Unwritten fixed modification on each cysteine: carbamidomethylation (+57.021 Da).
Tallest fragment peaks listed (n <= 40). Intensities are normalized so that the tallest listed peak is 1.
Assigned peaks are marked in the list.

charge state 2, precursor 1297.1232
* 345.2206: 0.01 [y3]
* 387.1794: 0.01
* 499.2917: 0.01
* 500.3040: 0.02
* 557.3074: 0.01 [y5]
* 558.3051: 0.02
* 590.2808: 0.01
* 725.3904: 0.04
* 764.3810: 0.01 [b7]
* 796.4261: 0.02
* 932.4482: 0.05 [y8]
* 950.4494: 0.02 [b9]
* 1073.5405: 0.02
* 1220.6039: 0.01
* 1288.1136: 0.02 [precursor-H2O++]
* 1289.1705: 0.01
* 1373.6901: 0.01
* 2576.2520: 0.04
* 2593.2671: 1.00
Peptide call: GDTLYLTDAPGGGMQIAPYDPDVAR
Posterior probability: 60%
Alternatives: other (prob. 40%)
Neutral mass: 2592.232 Da
Probable co-eluting peptide: TTTQSAGEITGNVLFYNAPEPLNR (2+, m/z 1297.15): b6 590.28, y6 725.39, y9 1073.54, y10 1220.60, b14 1373.69

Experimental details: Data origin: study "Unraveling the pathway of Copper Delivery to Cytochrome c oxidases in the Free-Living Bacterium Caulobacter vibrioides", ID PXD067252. The material is from Caulobacter vibrioides NA1000. Sample conditions: strain: NA1000; material: whole cells. The digesting enzyme was trypsin. Acquired on timsTOF Pro.